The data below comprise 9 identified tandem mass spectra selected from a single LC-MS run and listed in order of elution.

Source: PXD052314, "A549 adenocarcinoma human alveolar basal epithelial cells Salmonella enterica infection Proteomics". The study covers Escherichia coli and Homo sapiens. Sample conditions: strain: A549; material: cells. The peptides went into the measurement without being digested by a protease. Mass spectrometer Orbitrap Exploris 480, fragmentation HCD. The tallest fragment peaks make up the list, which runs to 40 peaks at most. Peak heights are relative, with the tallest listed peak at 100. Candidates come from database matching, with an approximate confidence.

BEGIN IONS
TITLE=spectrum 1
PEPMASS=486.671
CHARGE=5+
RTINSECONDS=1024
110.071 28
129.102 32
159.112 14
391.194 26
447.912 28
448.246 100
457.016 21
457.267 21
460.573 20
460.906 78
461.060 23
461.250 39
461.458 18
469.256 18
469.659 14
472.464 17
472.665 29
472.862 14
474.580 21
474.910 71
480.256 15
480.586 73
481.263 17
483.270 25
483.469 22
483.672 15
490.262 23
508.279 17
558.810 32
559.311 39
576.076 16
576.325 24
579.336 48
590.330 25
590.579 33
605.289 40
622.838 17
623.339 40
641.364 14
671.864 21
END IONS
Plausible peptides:
* AGHNKWSKVRHIKGPKDVERS | 0.90
Ions assigned:
110.071: immonium H
391.194: y_3
461.060: y_19 5+
472.464: y_20 5+
472.665: y_20 5+ isotope
472.862: y_20 5+ 2nd isotope
483.270: parent-NH3 5+
483.469: parent-NH3 5+ isotope
483.672: parent-NH3 5+ 2nd isotope
490.262: y_4
508.279: y_9 2+
579.336: y_15 3+
605.289: y_5
641.364: y_16 3+

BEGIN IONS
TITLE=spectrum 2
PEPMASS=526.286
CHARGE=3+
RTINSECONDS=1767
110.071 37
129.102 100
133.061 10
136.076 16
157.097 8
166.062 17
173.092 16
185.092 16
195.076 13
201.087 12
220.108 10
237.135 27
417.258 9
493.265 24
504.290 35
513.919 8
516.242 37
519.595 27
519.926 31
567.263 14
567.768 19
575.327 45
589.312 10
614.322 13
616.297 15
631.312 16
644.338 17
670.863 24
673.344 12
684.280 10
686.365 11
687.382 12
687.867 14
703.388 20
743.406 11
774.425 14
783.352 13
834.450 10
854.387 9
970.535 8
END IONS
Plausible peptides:
* VHIEQGGLVKPERD | 0.90
Ions assigned:
110.071: immonium H
237.135: b_2
493.265: y_13 3+
516.242: y_4
589.312: b_5-H2O
614.322: y_11 2+
644.338: y_5
670.863: y_12 2+
743.406: y_6
834.450: b_8
970.535: y_9

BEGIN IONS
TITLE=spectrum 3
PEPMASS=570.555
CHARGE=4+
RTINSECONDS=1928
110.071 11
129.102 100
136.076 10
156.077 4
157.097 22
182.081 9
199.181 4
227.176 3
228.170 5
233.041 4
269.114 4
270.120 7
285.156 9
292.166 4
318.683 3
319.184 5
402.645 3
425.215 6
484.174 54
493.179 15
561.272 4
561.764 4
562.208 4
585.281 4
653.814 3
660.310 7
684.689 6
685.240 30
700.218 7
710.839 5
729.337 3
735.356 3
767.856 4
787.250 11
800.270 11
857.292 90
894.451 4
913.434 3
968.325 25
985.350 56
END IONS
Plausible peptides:
* VKIIYKNTPENLHEMAKHN | 0.90
Ions assigned:
110.071: immonium H
136.076: immonium Y
228.170: b_2
270.120: y_2
660.310: y_11 2+
684.689: y_17 3+
710.839: y_12 2+
729.337: y_6
767.856: y_13 2+
913.434: y_15 2+

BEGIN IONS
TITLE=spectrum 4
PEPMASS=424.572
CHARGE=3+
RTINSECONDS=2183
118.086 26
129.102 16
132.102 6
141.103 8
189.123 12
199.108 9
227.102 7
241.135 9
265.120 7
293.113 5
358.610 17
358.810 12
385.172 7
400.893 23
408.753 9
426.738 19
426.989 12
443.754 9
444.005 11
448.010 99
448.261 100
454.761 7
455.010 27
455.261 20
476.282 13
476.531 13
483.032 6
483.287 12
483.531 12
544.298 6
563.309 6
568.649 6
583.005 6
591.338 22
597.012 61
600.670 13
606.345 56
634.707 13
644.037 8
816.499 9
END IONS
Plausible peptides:
* APESAPLKSKMI | 0.90
Ions assigned:
132.102: y_1
141.103: a_2
385.172: b_4
400.893: y_11 3+
408.753: y_7 2+
816.499: y_7

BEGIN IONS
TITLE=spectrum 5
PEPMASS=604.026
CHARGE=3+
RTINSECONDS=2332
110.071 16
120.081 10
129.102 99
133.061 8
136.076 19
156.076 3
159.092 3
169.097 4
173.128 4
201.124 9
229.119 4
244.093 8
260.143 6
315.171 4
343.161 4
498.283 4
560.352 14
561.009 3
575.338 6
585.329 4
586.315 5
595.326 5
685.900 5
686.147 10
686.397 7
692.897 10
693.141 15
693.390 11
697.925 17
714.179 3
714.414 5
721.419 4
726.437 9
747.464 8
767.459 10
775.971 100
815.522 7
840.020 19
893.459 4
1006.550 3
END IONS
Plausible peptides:
* MKGVGTRHKALIRIMV | 0.90
Ions assigned:
110.071: immonium H
260.143: b_2
498.283: b_9 2+
560.352: y_15 3+
697.925: y_12 2+
747.464: y_13 2+
767.459: y_14-NH3 2+
775.971: y_14 2+
815.522: y_7
840.020: y_15 2+

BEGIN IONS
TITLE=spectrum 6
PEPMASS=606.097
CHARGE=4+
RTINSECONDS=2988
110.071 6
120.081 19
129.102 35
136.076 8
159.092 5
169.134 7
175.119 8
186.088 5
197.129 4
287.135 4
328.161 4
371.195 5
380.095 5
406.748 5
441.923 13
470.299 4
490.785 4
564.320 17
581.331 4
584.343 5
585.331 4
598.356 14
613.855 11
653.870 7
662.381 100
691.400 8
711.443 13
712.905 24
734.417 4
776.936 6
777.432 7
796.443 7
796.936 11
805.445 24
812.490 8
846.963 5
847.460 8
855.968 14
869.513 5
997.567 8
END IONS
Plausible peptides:
* KVLEQLTGQTPVFSKARYTVR | 0.99
Ions assigned:
120.081: immonium F
136.076: immonium Y
169.134: internal-PV-CO
175.119: y_1
186.088: internal-GQ
197.129: internal-PV
287.135: internal-TGQ
371.195: internal-LEQ
406.748: b_7 2+
441.923: y_11 3+
470.299: b_4
490.785: y_8 2+
564.320: y_9 2+
581.331: b_5-NH3
598.356: b_5
613.855: y_10 2+
653.870: y_11-NH3 2+
662.381: y_11 2+
711.443: b_6
712.905: y_12 2+
776.936: y_13 2+
777.432: y_13 2+ isotope
796.443: y_14-H2O 2+
796.936: y_14-NH3 2+
805.445: y_14 2+
812.490: b_7
846.963: y_15-H2O 2+
847.460: y_15-NH3 2+
855.968: y_15 2+
869.513: b_8
997.567: b_9

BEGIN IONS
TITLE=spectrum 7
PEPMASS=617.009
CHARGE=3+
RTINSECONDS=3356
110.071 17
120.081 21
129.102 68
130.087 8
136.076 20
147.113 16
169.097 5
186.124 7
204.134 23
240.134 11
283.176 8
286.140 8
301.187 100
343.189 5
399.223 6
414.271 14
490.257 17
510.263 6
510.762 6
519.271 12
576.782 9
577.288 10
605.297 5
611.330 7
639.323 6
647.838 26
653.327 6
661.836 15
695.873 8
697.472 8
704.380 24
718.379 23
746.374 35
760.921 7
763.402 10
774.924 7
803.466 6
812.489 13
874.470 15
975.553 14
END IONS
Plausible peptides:
* RWFQQKYDGIILPGK | 0.99
Ions assigned:
120.081: immonium F
129.102: y_1-H2O
130.087: y_1-NH3
136.076: immonium Y
147.113: y_1
186.124: y_2-H2O
204.134: y_2
283.176: y_3-H2O
286.140: internal-DGI
301.187: y_3
343.189: b_2
399.223: internal-DGII
414.271: y_4
490.257: b_3
510.263: b_7-H2O 2+
510.762: b_7-NH3 2+
519.271: b_7 2+
576.782: b_8 2+
577.288: b_8 2+ isotope
605.297: b_9 2+
611.330: parent-NH3 3+
653.327: b_10-NH3 2+
661.836: b_10 2+
718.379: b_11 2+
746.374: b_5
774.924: b_12 2+
812.489: y_8
874.470: b_6
975.553: y_9

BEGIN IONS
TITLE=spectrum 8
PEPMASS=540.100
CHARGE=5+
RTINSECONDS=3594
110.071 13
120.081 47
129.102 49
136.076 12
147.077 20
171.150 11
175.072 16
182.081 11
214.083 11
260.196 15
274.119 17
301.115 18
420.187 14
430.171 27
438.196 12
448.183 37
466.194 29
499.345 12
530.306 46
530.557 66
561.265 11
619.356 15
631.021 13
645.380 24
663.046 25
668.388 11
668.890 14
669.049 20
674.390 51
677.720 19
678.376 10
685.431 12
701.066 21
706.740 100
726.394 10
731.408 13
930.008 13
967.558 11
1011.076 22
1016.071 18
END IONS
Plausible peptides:
* SSGSFLPSANEHLKEDLNLRLKKL | 0.90
Ions assigned:
110.071: immonium H
120.081: immonium F
147.077: a_2
175.072: b_2
214.083: b_3-H2O
260.196: y_2
301.115: b_4-H2O
438.196: a_5
448.183: b_5-H2O
466.194: b_5
499.345: y_8 2+
561.265: b_6-H2O
645.380: y_16 3+
674.390: y_17 3+
685.431: y_11 2+
706.740: y_18 3+
967.558: y_16 2+
1011.076: y_17 2+

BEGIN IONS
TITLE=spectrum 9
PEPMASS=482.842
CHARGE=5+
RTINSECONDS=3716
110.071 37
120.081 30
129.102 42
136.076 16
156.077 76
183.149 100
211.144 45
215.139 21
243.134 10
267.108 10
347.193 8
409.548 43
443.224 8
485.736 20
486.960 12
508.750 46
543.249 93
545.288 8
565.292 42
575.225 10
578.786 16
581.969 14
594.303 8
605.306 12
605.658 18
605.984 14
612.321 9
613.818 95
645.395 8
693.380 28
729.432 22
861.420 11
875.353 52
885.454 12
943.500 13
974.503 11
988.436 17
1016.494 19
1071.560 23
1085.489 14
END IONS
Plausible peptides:
* PLGGWTKDDDVPLMWRMKQH | 0.90
Ions assigned:
110.071: immonium H
156.077: y_1
183.149: a_2
211.144: b_2
267.108: y_2-NH3
409.548: y_9 3+
485.736: b_9 2+
508.750: y_7 2+
543.249: b_10 2+
565.292: y_8 2+
594.303: b_6-H2O
605.306: y_9-NH3 2+
613.818: y_9 2+
885.454: y_6
1016.494: y_7
1085.489: b_10